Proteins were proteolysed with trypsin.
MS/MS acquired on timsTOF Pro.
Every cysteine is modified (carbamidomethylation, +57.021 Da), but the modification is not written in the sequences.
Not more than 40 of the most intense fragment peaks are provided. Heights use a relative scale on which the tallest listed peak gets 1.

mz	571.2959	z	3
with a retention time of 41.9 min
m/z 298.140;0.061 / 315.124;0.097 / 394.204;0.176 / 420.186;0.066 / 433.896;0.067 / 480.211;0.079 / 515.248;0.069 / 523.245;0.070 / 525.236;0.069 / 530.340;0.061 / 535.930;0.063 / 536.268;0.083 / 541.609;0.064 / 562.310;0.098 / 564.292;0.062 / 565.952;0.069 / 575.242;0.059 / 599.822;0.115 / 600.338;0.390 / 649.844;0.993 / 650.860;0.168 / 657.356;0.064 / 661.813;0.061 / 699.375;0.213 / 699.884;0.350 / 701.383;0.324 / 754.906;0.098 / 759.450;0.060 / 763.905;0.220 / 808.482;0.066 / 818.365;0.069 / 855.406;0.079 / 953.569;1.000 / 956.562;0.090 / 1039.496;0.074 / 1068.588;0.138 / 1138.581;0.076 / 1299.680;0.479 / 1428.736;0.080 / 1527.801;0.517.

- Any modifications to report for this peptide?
  Negative.

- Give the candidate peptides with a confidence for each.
  ANEVTEDPPKIEELK [99%]

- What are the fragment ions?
  315.12 = b3; 515.25 = b5; 649.84 = y11++; 699.38 = y12++; 699.88 = y12++ iso1; 754.91 = y13-H2O++; 759.45 = y6; 763.91 = y13++; 953.57 = y8; 1068.59 = y9

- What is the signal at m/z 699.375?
  m/z 699.375 is y12++: the last 12 residues (VTEDPPKIEELK), charge 2+.

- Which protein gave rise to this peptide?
  Outer membrane transport energization protein TonB (SAMN05444388_11110, A0A1M5T6L6), residues 113 to 127; the same sequence is also encoded elsewhere (other genes: 3).

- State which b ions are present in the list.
  b3 and b5.

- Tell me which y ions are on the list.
  y6, y8, y9, y11, y12 and y13.